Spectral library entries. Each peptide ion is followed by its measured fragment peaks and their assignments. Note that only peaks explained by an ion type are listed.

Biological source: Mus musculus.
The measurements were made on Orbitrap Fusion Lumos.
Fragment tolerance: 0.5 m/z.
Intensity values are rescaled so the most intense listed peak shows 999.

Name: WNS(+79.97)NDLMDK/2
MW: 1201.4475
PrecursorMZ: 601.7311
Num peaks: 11
129.12 912 y1-H2O
130.12 999 y1-NH3
147.10 965 y1
244.11 366 y2-H2O
262.09 764 y2
284.17 429 b2-NH3
393.21 422 y3
484.17 270 b4-H3PO4
506.26 308 y4
804.43 303 y7-H3PO4
918.36 398 y8-H3PO4
Estimated confidence: 99%